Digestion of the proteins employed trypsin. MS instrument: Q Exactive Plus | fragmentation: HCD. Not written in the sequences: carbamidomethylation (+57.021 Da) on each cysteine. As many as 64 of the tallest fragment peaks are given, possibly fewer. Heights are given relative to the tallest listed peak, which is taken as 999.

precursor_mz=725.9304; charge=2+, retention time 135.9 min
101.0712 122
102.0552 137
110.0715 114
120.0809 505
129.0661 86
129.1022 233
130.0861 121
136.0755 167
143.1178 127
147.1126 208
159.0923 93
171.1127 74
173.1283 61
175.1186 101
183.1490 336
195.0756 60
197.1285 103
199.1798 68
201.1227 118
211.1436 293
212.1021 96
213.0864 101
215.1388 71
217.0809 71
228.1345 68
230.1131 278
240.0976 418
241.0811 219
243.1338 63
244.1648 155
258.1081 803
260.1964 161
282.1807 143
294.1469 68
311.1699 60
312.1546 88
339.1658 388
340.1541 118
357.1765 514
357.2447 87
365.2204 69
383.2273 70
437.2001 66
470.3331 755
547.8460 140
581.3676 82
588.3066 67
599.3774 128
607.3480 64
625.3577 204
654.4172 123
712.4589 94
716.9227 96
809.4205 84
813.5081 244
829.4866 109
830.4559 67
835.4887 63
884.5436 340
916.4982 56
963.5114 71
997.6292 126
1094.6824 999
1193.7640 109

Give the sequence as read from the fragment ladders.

The neutral mass is 1449.846 Da for the 2+ precursor at m/z 725.9304.

y series, C-terminal end first, starting from the mass of water plus a proton (19.018):
y1 147.1126: +128.0948 = K
y2 260.1964: +113.0838 = L/I
y4 470.3331: +210.1367 = possibly L/I + P (order not shown)
y5 599.3774: +129.0443 = E
y6 712.4589: +113.0815 = L/I
y7 813.5081: +101.0492 = T
y8 884.5436: +71.0355 = A
y9 997.6292: +113.0856 = L/I
y10 1094.6824: +97.0532 = P
Delta (MH+ - last y): 356.17 = residues left unassigned

For the b series, read from the N-terminus and start from a proton (1.007):
b2 258.1081: +257.1008 = possibly A + W, or C(+57.02) + P, or E + Q (order not shown)
b3 357.1765: +99.0684 = V

These singly charged ions give only part of the sequence: [257.1008]VPLATLE[210.1367]LK. I and L are not distinguished.

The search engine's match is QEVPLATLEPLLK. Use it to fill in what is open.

257.1008 = QE (calculated 257.101)
210.1367 = PL (calculated 210.137)
Peptide mass: 1449.844 Da (calculated).

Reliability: almost certain
Peak identities:
1094.6824 → y10
258.1081 → b2
470.3331 → y4
357.1765 → b3
240.0976 → b2-H2O
339.1658 → b3-H2O
884.5436 → y8
183.1490 → internal PL-CO
211.1436 → internal PL
230.1131 → a2
813.5081 → y7
129.1022 → y1-H2O
241.0811 → b2-NH3
147.1126 → y1
625.3577 → internal PLATLE
260.1964 → y2
282.1807 → internal PLA
547.8460 → y10++
102.0552 → Imm-E
599.3774 → y5
997.6292 → y9
101.0712 → a1
130.0861 → y1-NH3
340.1541 → b3-NH3
197.1285 → internal VP
716.9227 → prec-H2O++
712.4589 → y6
581.3676 → y5-H2O
963.5114 → b9-H2O
215.1388 → internal TL
383.2273 → internal PLAT
437.2001 → b4-NH3
243.1338 → internal LE